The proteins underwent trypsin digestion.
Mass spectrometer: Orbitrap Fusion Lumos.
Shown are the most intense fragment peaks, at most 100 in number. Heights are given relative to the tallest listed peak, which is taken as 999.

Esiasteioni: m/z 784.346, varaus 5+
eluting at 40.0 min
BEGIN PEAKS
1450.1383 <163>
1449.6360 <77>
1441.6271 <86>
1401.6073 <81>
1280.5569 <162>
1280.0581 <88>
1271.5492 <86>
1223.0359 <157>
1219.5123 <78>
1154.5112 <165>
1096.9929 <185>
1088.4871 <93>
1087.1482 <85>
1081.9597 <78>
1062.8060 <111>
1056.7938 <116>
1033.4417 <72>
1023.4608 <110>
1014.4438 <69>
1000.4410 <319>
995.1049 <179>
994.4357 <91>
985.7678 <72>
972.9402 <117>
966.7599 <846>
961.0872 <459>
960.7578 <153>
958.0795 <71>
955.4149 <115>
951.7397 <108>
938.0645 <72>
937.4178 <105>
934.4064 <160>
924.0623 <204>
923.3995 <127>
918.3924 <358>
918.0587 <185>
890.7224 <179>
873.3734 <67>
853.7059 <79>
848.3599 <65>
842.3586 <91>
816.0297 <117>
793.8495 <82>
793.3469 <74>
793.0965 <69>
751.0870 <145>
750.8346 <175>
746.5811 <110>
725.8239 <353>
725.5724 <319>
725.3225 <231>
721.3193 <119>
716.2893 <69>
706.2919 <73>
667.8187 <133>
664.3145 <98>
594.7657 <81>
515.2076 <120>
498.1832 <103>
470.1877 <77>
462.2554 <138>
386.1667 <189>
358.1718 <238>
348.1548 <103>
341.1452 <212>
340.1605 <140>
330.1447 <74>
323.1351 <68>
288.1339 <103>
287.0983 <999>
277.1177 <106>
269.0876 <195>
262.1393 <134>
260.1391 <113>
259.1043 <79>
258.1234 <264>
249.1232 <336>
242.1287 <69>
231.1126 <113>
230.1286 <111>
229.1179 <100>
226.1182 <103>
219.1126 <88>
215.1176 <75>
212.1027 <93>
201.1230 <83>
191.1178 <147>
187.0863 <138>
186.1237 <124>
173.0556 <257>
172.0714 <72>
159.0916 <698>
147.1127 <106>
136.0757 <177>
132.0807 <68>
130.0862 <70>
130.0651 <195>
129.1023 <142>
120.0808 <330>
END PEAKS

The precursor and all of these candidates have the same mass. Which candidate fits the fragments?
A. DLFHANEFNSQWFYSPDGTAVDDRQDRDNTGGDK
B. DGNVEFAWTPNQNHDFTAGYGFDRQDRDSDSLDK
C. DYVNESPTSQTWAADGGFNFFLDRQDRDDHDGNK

(B)
A count of matched b and y ions gives 8 for A, 20 for B and 1 for C.

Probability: 99%
Fragment annotation:
imm. F	120.0808
y1-H2O	129.1023
y1-NH3	130.0862
imm. Y	136.0757
y1	147.1127
imm. W	159.0916
int. GN	172.0714
b2	173.0556
int. FA-CO	191.1178
int. SL	201.1230
int. PN	212.1027
int. FA	219.1126
int. VE	229.1179
int. AW-CO	230.1286
int. FT-H2O	231.1126
int. FT	249.1232
int. AW	258.1234
a3	259.1043
int. WT-CO	260.1391
y2	262.1393
b3-H2O	269.0876
int. EF	277.1177
b3	287.0983
int. WT	288.1339
int. EFA-H2O	330.1447
int. PNQ	340.1605
int. EFA	348.1548
a4	358.1718
b4	386.1667
y4	462.2554
b5-NH3	498.1832
b5	515.2076
y6	664.3145
y11(2+)	667.8187
int. PNQNHD	706.2919
b7-NH3	716.2893
y22(3+)	853.7059
y24(3+)	934.4064
y16(2+)	937.4178
y25(3+)	966.7599
y17(2+)	972.9402
y26(3+)	1000.4410
y18(2+)	1023.4608
y9-NH3	1033.4417
y19-NH3(2+)	1088.4871
y19(2+)	1096.9929
y20(2+)	1154.5112
y21(2+)	1223.0359
y22-NH3(2+)	1271.5492
y22(2+)	1280.0581
y22(2+)+i	1280.5569